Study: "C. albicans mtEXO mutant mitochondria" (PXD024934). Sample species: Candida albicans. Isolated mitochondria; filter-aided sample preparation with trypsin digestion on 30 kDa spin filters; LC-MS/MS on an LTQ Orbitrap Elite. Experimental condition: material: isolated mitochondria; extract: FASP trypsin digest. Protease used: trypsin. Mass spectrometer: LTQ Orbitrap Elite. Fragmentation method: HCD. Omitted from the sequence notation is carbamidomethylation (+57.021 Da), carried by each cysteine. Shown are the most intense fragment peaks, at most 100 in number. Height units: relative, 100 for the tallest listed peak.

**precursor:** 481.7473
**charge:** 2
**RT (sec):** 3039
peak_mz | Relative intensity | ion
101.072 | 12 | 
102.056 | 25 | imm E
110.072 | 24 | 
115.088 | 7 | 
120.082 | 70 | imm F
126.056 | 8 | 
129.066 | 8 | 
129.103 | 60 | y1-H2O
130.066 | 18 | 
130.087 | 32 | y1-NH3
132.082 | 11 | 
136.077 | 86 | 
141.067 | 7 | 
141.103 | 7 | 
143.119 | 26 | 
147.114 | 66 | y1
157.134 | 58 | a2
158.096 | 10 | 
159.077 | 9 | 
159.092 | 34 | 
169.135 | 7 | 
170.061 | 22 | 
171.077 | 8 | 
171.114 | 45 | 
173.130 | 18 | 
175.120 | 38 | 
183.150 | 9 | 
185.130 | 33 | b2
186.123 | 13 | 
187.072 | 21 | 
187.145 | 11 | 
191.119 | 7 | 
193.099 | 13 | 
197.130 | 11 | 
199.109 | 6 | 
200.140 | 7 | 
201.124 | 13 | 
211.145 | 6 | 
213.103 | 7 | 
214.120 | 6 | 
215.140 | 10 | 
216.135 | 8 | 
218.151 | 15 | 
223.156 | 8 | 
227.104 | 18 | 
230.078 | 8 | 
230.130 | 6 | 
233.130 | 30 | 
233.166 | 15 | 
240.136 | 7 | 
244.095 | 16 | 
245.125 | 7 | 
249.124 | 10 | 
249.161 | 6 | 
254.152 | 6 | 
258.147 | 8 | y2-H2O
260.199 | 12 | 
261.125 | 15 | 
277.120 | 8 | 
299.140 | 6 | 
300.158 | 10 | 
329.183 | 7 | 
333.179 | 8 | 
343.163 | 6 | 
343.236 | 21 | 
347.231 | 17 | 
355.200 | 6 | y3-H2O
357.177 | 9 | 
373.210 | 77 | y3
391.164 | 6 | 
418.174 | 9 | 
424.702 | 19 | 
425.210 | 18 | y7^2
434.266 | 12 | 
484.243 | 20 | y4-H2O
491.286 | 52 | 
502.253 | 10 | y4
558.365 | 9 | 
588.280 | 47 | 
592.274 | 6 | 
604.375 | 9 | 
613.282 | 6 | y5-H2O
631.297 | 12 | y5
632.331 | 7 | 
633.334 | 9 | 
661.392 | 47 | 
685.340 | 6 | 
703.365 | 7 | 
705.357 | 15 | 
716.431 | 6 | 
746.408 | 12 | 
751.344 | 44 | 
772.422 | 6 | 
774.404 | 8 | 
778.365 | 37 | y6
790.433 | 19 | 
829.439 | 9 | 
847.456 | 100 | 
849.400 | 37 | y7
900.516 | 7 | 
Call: LAFEEPEK
Certainty: 0.99
Modifications: none; Calculated monoisotopic mass: 961.4757 Da; Mass error: +4.6 ppm; Matched intensity: 31%; Backbone bonds with an ion: 6 of 7; Source protein: Glutathione synthetase (GSH2, Q5A359); Position in protein: 364-371; Protein's organism: Candida albicans; Stretches of unproven order: P6-E7
Looks chimeric with: IGEGIGSSLK, 2+, precursor 480.77. Ions: 171.114 = b2, 260.199 = y2, 300.158 = b3, 347.231 = y3, 357.177 = b4, 434.266 = y4, 491.286 = y5, 661.392 = y7, 790.433 = y8, 847.456 = y9